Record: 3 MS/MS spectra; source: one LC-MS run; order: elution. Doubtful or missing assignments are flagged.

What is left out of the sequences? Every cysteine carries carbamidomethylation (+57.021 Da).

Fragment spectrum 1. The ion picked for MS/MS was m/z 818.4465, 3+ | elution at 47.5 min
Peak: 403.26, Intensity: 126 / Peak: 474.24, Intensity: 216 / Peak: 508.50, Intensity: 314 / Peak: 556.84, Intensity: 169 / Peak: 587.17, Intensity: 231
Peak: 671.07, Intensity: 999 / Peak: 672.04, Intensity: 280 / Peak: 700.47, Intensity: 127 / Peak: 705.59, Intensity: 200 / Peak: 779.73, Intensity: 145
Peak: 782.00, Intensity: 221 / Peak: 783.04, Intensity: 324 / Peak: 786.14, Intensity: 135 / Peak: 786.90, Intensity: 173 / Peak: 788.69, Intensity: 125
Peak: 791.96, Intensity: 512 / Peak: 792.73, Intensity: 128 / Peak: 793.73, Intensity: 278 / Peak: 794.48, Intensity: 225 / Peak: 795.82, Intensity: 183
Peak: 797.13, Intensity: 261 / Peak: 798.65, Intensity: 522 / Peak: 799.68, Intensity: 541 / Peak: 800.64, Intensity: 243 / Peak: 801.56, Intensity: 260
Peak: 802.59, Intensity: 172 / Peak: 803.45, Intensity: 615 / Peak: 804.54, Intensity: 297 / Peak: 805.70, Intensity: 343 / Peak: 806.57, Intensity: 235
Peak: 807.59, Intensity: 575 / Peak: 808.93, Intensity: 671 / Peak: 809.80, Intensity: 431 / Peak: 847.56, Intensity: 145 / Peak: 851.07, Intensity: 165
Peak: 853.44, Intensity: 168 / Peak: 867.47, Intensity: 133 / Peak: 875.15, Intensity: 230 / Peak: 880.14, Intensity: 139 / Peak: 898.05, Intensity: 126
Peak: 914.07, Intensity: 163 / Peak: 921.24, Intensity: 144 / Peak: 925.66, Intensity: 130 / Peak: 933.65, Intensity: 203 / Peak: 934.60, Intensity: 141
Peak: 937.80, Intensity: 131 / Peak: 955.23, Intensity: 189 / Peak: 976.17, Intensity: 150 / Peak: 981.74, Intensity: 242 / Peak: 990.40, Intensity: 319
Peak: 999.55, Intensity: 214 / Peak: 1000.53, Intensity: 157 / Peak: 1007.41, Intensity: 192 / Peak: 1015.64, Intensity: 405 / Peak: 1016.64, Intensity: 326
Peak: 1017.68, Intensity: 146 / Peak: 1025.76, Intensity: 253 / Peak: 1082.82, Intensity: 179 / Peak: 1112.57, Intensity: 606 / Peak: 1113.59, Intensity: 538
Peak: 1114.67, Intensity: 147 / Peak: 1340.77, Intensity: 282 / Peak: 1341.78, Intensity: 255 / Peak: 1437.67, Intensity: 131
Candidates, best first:
1. TLDYVLM[Oxidation]FIPVEPAFLLALDR via the M+1 peak	firm, 99%
Share of listed intensity explained: 40% | Bonds covered: 9 of 20 | Measured neutral mass: 2452.318 Da (M+1 peak) | Residues the ladder does not order: T1-L6, M7-F8, P10-E12, P13-A14, L19-R21
Ions assigned:
Peak: 403.26, Intensity: 126 y3 / Peak: 474.24, Intensity: 216 y4 / Peak: 508.50, Intensity: 314 y9^2+ / Peak: 556.84, Intensity: 169 ? / Peak: 587.17, Intensity: 231 y5
Peak: 671.07, Intensity: 999 y12^2+ / Peak: 672.04, Intensity: 280 ? / Peak: 700.47, Intensity: 127 y6 / Peak: 705.59, Intensity: 200 b6 / Peak: 779.73, Intensity: 145 ?
Peak: 782.00, Intensity: 221 ? / Peak: 783.04, Intensity: 324 ? / Peak: 786.14, Intensity: 135 ? / Peak: 786.90, Intensity: 173 ? / Peak: 788.69, Intensity: 125 ?
Peak: 791.96, Intensity: 512 ? / Peak: 792.73, Intensity: 128 ? / Peak: 793.73, Intensity: 278 ? / Peak: 794.48, Intensity: 225 b14-H2O^2+ / Peak: 795.82, Intensity: 183 ?
Peak: 797.13, Intensity: 261 ? / Peak: 798.65, Intensity: 522 ? / Peak: 799.68, Intensity: 541 ? / Peak: 800.64, Intensity: 243 ? / Peak: 801.56, Intensity: 260 ?
Peak: 802.59, Intensity: 172 ? / Peak: 803.45, Intensity: 615 b14^2+ / Peak: 804.54, Intensity: 297 ? / Peak: 805.70, Intensity: 343 ? / Peak: 806.57, Intensity: 235 ?
Peak: 807.59, Intensity: 575 ? / Peak: 808.93, Intensity: 671 ? / Peak: 809.80, Intensity: 431 ? / Peak: 847.56, Intensity: 145 y7 / Peak: 851.07, Intensity: 165 ?
Peak: 853.44, Intensity: 168 ? / Peak: 867.47, Intensity: 133 ? / Peak: 875.15, Intensity: 230 ? / Peak: 880.14, Intensity: 139 ? / Peak: 898.05, Intensity: 126 ?
Peak: 914.07, Intensity: 163 ? / Peak: 921.24, Intensity: 144 ? / Peak: 925.66, Intensity: 130 ? / Peak: 933.65, Intensity: 203 b16^2+ / Peak: 934.60, Intensity: 141 ?
Peak: 937.80, Intensity: 131 ? / Peak: 955.23, Intensity: 189 ? / Peak: 976.17, Intensity: 150 ? / Peak: 981.74, Intensity: 242 ? / Peak: 990.40, Intensity: 319 b17^2+
Peak: 999.55, Intensity: 214 b8 / Peak: 1000.53, Intensity: 157 b8 M+1 / Peak: 1007.41, Intensity: 192 ? / Peak: 1015.64, Intensity: 405 y9 / Peak: 1016.64, Intensity: 326 y9 M+1
Peak: 1017.68, Intensity: 146 ? / Peak: 1025.76, Intensity: 253 b18^2+ / Peak: 1082.82, Intensity: 179 ? / Peak: 1112.57, Intensity: 606 b9 / Peak: 1113.59, Intensity: 538 b9 M+1
Peak: 1114.67, Intensity: 147 ? / Peak: 1340.77, Intensity: 282 y12 / Peak: 1341.78, Intensity: 255 y12 M+1 / Peak: 1437.67, Intensity: 131 b12

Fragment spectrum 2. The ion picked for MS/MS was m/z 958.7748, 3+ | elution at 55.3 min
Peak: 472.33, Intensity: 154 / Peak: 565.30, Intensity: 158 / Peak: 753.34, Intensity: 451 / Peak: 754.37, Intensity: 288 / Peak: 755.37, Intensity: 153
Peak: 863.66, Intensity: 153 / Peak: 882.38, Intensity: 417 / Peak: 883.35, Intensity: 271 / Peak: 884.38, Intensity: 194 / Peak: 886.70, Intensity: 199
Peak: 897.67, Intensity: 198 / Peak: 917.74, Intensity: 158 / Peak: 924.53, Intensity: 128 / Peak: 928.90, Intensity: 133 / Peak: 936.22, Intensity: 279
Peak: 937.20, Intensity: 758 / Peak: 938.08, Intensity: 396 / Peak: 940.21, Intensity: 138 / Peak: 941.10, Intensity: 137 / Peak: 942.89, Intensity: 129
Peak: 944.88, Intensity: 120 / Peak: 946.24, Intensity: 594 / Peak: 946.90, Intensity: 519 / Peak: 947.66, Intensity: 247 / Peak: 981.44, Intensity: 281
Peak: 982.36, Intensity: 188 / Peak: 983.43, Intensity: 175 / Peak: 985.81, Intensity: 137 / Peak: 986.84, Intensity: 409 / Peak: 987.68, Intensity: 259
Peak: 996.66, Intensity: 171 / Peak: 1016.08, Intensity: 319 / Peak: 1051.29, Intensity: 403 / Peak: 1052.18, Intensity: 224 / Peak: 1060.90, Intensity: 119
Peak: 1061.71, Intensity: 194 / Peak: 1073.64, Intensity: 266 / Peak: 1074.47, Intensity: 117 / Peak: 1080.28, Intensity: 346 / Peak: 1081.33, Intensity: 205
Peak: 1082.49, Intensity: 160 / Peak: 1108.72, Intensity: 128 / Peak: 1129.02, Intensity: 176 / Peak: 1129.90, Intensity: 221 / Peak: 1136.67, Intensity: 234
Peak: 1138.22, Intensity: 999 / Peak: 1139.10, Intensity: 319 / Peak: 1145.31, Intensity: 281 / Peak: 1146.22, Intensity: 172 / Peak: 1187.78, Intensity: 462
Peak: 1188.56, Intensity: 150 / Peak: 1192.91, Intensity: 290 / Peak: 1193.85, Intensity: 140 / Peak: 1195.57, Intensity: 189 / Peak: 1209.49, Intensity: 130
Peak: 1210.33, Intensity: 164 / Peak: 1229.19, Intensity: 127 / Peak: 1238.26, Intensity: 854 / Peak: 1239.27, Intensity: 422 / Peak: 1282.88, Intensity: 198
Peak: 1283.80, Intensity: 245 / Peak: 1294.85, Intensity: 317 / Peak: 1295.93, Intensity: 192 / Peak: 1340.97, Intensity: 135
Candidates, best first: no confident match
Measured neutral mass: 2873.303 Da

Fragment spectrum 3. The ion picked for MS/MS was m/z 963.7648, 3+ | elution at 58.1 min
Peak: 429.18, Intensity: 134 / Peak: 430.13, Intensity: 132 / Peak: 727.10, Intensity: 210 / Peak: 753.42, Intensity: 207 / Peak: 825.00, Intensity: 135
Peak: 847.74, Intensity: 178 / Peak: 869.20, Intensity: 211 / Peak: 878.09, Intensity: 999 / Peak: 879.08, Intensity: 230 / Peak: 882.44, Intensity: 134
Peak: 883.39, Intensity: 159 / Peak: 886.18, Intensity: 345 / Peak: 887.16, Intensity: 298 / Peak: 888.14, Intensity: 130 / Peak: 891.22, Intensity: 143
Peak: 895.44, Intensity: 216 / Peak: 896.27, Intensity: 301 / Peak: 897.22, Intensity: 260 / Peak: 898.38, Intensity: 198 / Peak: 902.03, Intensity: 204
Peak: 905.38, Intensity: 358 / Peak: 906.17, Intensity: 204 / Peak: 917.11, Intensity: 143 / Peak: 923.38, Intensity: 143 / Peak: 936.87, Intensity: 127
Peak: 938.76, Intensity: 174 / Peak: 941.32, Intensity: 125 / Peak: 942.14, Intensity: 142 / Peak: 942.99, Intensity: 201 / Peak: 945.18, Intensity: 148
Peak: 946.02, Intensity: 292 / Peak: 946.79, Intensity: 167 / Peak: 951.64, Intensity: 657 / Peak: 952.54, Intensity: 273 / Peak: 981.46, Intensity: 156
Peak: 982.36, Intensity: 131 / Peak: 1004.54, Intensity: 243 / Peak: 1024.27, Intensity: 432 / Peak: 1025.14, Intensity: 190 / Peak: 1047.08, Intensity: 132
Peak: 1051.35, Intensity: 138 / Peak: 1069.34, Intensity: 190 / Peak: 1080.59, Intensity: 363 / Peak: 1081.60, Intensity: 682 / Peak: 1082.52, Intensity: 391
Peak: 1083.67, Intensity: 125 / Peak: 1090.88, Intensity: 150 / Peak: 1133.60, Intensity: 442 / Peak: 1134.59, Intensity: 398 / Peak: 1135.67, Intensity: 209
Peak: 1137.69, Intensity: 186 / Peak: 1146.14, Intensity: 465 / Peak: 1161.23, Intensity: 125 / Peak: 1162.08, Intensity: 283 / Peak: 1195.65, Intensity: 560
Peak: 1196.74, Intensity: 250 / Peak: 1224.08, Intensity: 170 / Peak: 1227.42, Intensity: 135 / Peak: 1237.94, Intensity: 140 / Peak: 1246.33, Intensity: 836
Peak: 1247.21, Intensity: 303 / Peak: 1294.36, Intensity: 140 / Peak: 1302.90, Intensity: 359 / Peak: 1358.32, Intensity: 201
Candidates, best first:
1. EGVITVEDGTGLQDELDVVEGMQFDR with a calcium ion in place of two protons (+37.947 Da) (unlocalised)	tentative, 40%
Measured neutral mass: 2888.273 Da
Ions assigned:
Peak: 429.18, Intensity: 134 ? / Peak: 430.13, Intensity: 132 ? / Peak: 727.10, Intensity: 210 b14^2+ / Peak: 753.42, Intensity: 207 y6 / Peak: 825.00, Intensity: 135 ?
Peak: 847.74, Intensity: 178 b16^2+ / Peak: 869.20, Intensity: 211 ? / Peak: 878.09, Intensity: 999 ? / Peak: 879.08, Intensity: 230 ? / Peak: 882.44, Intensity: 134 y7
Peak: 883.39, Intensity: 159 ? / Peak: 886.18, Intensity: 345 ? / Peak: 887.16, Intensity: 298 ? / Peak: 888.14, Intensity: 130 ? / Peak: 891.22, Intensity: 143 ?
Peak: 895.44, Intensity: 216 ? / Peak: 896.27, Intensity: 301 ? / Peak: 897.22, Intensity: 260 ? / Peak: 898.38, Intensity: 198 ? / Peak: 902.03, Intensity: 204 ?
Peak: 905.38, Intensity: 358 b17^2+ / Peak: 906.17, Intensity: 204 ? / Peak: 917.11, Intensity: 143 ? / Peak: 923.38, Intensity: 143 ? / Peak: 936.87, Intensity: 127 ?
Peak: 938.76, Intensity: 174 ? / Peak: 941.32, Intensity: 125 ? / Peak: 942.14, Intensity: 142 ? / Peak: 942.99, Intensity: 201 ? / Peak: 945.18, Intensity: 148 ?
Peak: 946.02, Intensity: 292 b18-H2O^2+ / Peak: 946.79, Intensity: 167 ? / Peak: 951.64, Intensity: 657 ? / Peak: 952.54, Intensity: 273 ? / Peak: 981.46, Intensity: 156 y8
Peak: 982.36, Intensity: 131 ? / Peak: 1004.54, Intensity: 243 b19^2+ / Peak: 1024.27, Intensity: 432 ? / Peak: 1025.14, Intensity: 190 ? / Peak: 1047.08, Intensity: 132 ?
Peak: 1051.35, Intensity: 138 ? / Peak: 1069.34, Intensity: 190 b20^2+ / Peak: 1080.59, Intensity: 363 y9 / Peak: 1081.60, Intensity: 682 y19^2+ / Peak: 1082.52, Intensity: 391 ?
Peak: 1083.67, Intensity: 125 ? / Peak: 1090.88, Intensity: 150 ? / Peak: 1133.60, Intensity: 442 ? / Peak: 1134.59, Intensity: 398 ? / Peak: 1135.67, Intensity: 209 ?
Peak: 1137.69, Intensity: 186 ? / Peak: 1146.14, Intensity: 465 y20^2+ / Peak: 1161.23, Intensity: 125 ? / Peak: 1162.08, Intensity: 283 ? / Peak: 1195.65, Intensity: 560 y10 or y21^2+
Peak: 1196.74, Intensity: 250 ? / Peak: 1224.08, Intensity: 170 ? / Peak: 1227.42, Intensity: 135 b23^2+ / Peak: 1237.94, Intensity: 140 ? / Peak: 1246.33, Intensity: 836 y22^2+
Peak: 1247.21, Intensity: 303 ? / Peak: 1294.36, Intensity: 140 ? / Peak: 1302.90, Intensity: 359 y23^2+ / Peak: 1358.32, Intensity: 201 b25^2+

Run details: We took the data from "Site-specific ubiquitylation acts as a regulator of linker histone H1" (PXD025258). Sample details: method: intact protein mass, micrOTOF II ESI-TOF. The digestion used trypsin. Precursors were fragmented using CID. Fragment tolerance: 0.5 m/z.